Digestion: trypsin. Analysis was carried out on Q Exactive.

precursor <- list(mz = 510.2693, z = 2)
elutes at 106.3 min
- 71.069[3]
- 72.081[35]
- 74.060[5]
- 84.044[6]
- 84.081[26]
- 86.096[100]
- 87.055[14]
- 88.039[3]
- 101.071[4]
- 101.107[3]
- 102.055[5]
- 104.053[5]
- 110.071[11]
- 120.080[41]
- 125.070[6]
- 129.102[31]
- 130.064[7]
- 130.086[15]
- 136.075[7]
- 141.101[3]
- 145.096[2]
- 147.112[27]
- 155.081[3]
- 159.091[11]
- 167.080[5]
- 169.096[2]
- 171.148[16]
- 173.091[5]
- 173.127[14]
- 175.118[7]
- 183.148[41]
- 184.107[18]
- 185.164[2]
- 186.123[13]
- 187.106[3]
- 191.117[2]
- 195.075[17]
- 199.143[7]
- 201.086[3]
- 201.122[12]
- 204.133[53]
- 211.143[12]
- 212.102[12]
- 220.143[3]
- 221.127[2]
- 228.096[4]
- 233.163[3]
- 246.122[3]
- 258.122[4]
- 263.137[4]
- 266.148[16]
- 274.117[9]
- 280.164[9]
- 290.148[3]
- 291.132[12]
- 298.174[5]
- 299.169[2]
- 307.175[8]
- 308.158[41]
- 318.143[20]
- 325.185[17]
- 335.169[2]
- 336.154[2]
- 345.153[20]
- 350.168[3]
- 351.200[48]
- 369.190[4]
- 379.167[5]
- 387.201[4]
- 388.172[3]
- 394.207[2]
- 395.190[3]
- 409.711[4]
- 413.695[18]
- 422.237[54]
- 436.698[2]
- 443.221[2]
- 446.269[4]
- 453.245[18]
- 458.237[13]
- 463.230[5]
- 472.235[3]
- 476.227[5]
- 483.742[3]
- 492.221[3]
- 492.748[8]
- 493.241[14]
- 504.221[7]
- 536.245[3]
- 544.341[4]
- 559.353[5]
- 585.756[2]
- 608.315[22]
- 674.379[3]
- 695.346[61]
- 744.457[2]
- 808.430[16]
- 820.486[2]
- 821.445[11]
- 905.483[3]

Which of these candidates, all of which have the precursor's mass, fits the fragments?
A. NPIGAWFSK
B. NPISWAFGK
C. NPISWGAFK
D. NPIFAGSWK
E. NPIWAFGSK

B.

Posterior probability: 99%
Matched peaks: 84.081 (imm. K-17), 86.096 (imm. L/I), 87.055 (a1), 101.107 (imm. K), 120.080 (imm. F), 129.102 (y1-18), 130.086 (y1-17), 147.112 (y1), 159.091 (imm. W), 173.127 (IS-28 internal), 183.148 (PI-28 internal), 184.107 (a2), 186.123 (y2-18), 187.106 (y2-17), 195.075 (b2-17), 201.122 (IS internal), 204.133 (y2), 211.143 (PI internal), 212.102 (b2), 246.122 (SW-28 internal), 258.122 (WA internal), 274.117 (SW internal), 280.164 (PIS-18 internal), 298.174 (PIS internal), 307.175 (b3-18), 308.158 (b3-17), 325.185 (b3), 345.153 (SWA internal), 351.200 (y3), 369.190 (ISW-18 internal), 387.201 (ISW internal), 394.207 (b4-18), 395.190 (b4-17), 422.237 (y4), 453.245 (y8^2), 458.237 (ISWA internal), 492.221 (SWAF internal), 608.315 (y5), 695.346 (y6), 808.430 (y7), 905.483 (y8)